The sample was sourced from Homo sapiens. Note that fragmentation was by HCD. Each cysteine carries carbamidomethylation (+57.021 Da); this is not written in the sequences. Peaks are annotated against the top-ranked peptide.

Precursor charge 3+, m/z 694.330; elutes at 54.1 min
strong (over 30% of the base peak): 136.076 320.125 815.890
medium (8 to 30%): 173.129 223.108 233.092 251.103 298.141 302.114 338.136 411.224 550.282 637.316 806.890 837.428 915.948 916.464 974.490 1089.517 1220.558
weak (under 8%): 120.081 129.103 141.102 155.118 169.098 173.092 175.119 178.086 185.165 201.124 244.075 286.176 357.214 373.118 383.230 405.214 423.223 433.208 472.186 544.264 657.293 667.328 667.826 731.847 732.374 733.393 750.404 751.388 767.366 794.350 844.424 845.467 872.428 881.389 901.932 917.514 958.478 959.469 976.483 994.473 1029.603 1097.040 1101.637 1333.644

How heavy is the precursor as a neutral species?
2079.968 Da, i.e. (m/z − 1.00728) × 3.

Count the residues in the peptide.
Its length is 18 residues.

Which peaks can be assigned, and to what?
y1 +R: 175.119
y4 +PFM: 550.282
y5 +S: 637.316
y6 +I: 750.404
y7 +S: 837.428
y8 +H: 974.490
y9 +D: 1089.517
y10 +M: 1220.558
y11 +I: 1333.644
y11++: 667.328
y12++ +E: 731.847
y13++ +A: 767.366
y14++ +P: 815.890
y15++ +I: 872.428
y16++ +S: 915.948
y17++ +S: 959.469
b2 +YS: 251.103
b3 +S: 338.136
y14-H2O++: 806.890
b2-H2O: 233.092
b3-H2O: 320.125
b4-H2O: 433.208
b12-H2O++: 657.293
a2: 223.108
internal PA-CO: 141.102
internal PA: 169.098
internal SI-CO: 173.129
internal SI: 201.124
internal PAE: 298.141
internal IPAE: 411.224
Imm-F: 120.081
Imm-Y: 136.076
y11++ M+1: 667.826

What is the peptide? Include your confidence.
YSSIPAEIMDHSISPFMR (90%)

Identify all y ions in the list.
y1, y4, y5, y6, y7, y8, y9, y10, y11, y12, y13, y14, y15, y16 and y17.

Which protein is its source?
Sulfotransferase 1C4 (SULT1C4, O75897), residues 247 to 264.

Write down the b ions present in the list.
b2 and b3.